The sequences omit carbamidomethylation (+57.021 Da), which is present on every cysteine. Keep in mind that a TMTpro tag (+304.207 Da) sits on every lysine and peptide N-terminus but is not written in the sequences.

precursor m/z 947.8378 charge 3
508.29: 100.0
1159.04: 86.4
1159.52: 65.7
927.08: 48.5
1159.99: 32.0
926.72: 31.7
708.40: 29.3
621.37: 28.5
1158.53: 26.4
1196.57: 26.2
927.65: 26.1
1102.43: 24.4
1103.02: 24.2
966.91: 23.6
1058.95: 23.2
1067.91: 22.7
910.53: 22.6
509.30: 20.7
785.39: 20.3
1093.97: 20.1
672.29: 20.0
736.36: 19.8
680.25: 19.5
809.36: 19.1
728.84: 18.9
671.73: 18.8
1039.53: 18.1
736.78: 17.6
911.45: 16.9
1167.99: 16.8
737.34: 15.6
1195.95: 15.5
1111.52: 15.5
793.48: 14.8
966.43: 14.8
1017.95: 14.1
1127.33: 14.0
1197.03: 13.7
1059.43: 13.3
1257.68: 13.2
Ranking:
  M[Oxidation]VNGQEELHIISMETTSIGK - fairly confident
  MVNGQEELHIISM[Oxidation]ETTSIGK - doubtful
Modifications: oxidation on M1
Chemical formula: C109[13C]14H207N27[15N]4O40S2
Calculated monoisotopic mass: 2840.4909 Da
Precursor error: +0.2 ppm
Share of listed intensity explained: 37%
Bond coverage: 9 of 19
Fragment annotation for the leading candidate: 508.29 y2 +GK, 621.37 y3 +I, 708.40 y4 +S, 809.36 y5 +T, 910.53 y6 +T, 1039.53 y7 +E, 1257.68 y9 +SM, 736.36 b10^2, 966.91 b14^2, 1111.52 b17^2 +TTS, 1196.57 b19^2 +IG, 1158.53 b18-H2O^2, 509.30 y2 13C, 911.45 y6 13C

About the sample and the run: Origin (species): Macaca mulatta. Sample details: run type: fraction series; material: seminal fluid; mixed conditions: pre-THC, moderate THC, heavy THC and post-discontinuation samples plus pooled reference. Proteins were digested with trypsin. Tandem mass spectra were obtained on Orbitrap Fusion. Fragment masses are of low resolution, good to about 0.5 m/z.